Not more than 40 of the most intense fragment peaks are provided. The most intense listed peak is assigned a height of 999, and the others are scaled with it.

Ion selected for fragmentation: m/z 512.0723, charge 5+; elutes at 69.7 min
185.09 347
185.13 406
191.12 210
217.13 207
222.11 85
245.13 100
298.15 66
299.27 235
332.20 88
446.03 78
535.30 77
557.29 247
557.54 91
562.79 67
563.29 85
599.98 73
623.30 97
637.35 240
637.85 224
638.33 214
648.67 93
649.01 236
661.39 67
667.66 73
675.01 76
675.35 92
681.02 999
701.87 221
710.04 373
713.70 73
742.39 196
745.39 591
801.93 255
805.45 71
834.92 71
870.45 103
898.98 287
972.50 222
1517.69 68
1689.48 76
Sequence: LAFPSPFGHLSEGFSHSRWLRK (confident)
Precursor mass error: +2.5 ppm | Backbone bonds with an ion: 12 of 21 | Source protein: Sequestosome-1 (SQSTM1, Q13501) | Position in protein: 166-187 | Protein's organism: Homo sapiens | Neutral mass: 2555.325 Da
Identified fragments:
185.09 347 internal PS
185.13 406 b(2)
191.12 210 ?
217.13 207 internal FP-CO
222.11 85 ?
245.13 100 internal FP
298.15 66 ?
299.27 235 ?
332.20 88 b(3)
446.03 78 ?
535.30 77 y(8)++
557.29 247 ?
557.54 91 ?
562.79 67 ?
563.29 85 ?
599.98 73 ?
623.30 97 internal PSPFGH
637.35 240 y(10)++
637.85 224 ?
638.33 214 ?
648.67 93 y(16)+++
649.01 236 ?
661.39 67 ?
667.66 73 ?
675.01 76 ?
675.35 92 ?
681.02 999 y(17)+++
701.87 221 y(11)++
710.04 373 y(18)+++
713.70 73 ?
742.39 196 y(19)+++
745.39 591 y(12)++
801.93 255 y(13)++
805.45 71 ?
834.92 71 ?
870.45 103 y(14)++
898.98 287 y(15)++
972.50 222 y(16)++
1517.69 68 ?
1689.48 76 ?

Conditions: The analysed material came from Homo sapiens. Sample conditions: strain: U2OS; treatment: hydroxyurea; time: 2 h; extract: His10-SUMO-2 conjugate purification (denaturing). Digestion: trypsin. The fragments were produced by HCD.